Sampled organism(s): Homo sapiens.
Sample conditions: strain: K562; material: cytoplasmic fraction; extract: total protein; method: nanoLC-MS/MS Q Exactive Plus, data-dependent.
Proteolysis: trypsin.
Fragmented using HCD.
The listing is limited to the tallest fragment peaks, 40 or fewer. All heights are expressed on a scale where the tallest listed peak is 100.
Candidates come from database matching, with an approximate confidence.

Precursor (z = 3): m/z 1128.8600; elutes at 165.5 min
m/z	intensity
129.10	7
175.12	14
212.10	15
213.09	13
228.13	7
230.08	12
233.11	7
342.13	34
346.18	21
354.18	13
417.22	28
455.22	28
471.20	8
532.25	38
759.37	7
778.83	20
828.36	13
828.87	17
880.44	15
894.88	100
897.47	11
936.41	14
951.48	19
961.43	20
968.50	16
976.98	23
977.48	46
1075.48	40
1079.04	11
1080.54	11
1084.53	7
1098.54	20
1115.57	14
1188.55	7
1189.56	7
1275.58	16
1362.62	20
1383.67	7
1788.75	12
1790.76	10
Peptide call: QLADLENLAFVTDGNFDSASSLNSDNLDAGNR as its M+1 isotope, 85% or something else, 15%
PTMs: none | Matched intensity: 45%
Interpreted peaks:
175.12 y1
228.13 internal NL
230.08 internal DN
346.18 y3
417.22 y4
532.25 y5
759.37 y7
880.44 b8-NH3
897.47 b8
951.48 b9-NH3
961.43 y9
968.50 b9
1075.48 y10
1098.54 b10-NH3
1115.57 b10
1188.55 y11
1189.56 y11 isotope
1275.58 y12
1362.62 y13